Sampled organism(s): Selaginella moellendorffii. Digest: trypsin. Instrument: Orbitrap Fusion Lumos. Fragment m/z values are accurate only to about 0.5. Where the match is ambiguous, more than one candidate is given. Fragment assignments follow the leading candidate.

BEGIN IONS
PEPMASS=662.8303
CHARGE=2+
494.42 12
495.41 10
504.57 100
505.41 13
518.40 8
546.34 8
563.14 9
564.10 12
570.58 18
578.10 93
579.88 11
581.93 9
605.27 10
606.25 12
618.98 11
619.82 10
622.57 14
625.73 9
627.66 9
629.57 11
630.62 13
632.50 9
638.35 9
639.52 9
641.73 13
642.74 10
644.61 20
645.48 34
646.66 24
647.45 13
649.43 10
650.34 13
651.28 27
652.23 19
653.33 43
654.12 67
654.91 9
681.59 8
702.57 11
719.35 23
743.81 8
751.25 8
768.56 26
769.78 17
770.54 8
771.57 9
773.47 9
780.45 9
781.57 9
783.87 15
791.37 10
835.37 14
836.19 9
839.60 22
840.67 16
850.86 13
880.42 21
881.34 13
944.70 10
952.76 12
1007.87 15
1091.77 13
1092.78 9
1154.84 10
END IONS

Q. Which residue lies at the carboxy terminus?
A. Lysine (K).

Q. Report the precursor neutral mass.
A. 1323.646 Da, which is the difference m/z − 1.00728 multiplied by 2.

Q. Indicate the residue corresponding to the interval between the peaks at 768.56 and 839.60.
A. gap=71.04; residue=alanine (A); residue mass=71.04

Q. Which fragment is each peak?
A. y10^2+ (578.10) | b7 (644.61) | prec-H2O^2+ (654.12) | y5 (681.59) | y6 (768.56) | y7 (839.60) | b9 (944.70) | y8 (952.76) | b10 (1091.77) | b10 iso1 (1092.78) | y10 (1154.84)

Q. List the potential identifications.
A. GLSDLASHYFSK
Confidence: 99%